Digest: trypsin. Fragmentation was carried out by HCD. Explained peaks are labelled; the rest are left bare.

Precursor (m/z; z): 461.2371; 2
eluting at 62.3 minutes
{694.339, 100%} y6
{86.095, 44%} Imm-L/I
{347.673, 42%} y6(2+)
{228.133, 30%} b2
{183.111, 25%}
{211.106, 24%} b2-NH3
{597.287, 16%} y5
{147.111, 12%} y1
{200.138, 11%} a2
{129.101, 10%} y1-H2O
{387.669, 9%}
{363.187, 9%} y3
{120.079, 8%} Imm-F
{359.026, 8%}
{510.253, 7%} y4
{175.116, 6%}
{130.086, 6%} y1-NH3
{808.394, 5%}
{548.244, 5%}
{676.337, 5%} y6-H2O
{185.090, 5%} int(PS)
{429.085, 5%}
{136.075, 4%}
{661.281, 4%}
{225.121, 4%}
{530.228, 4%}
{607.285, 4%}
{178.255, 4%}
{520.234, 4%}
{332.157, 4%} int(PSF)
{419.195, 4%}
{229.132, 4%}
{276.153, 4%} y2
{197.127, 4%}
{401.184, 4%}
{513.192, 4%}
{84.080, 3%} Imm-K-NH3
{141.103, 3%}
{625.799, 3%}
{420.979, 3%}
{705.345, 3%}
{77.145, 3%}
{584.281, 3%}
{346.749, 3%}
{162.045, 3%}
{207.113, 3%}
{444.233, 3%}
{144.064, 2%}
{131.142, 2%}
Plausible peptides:
  LNPSFSEK - 0.99
Elemental formula: C41H64N10O14
Matched intensity: 70%
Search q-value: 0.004
Measured neutral mass: 920.460 Da
Specificity: one end was not made by the enzyme
Residues whose order the peaks leave open: L1-N2